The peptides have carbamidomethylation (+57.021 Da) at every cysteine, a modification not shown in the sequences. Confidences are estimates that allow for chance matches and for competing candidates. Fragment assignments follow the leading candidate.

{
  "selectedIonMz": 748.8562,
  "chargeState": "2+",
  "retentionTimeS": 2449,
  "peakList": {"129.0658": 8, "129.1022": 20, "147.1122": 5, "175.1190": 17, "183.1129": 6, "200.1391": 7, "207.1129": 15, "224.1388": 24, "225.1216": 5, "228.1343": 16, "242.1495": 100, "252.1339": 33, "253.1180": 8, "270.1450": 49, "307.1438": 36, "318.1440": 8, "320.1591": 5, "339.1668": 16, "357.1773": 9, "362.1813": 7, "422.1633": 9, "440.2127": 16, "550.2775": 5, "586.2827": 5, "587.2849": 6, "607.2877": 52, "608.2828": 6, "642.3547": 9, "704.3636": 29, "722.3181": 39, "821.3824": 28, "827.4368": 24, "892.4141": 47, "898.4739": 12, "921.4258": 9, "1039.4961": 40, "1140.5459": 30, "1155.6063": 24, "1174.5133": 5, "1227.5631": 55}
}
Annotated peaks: 147.1122 y1; 307.1438 y2; 422.1633 y3; 607.2877 y5; 722.3181 y6; 821.3824 y7; 892.4141 y8; 1039.4961 y9; 1140.5459 y10; 1227.5631 y11; 270.1450 b2; 357.1773 b3; 129.1022 y1-H2O; 252.1339 b2-H2O; 253.1180 b2-NH3; 339.1668 b3-H2O; 440.2127 b4-H2O; 587.2849 b5-H2O; 129.0658 a1; 242.1495 a2; 320.1591 TFA internal
ID: [+42.0106]-NLSTFAVDGKDCK
Certainty: fair
Measured neutral mass: 1495.698 Da

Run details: The sample is from Homo sapiens. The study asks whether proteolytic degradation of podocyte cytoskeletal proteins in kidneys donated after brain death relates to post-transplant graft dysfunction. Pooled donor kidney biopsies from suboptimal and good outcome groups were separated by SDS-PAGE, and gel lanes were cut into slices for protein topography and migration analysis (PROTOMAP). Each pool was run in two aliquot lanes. Conditions of this sample: run type: fraction series; material: kidney cortex biopsy, pooled; fraction: gel slice 19. The peptides result from digestion with trypsin. Instrument | Q Exactive HF.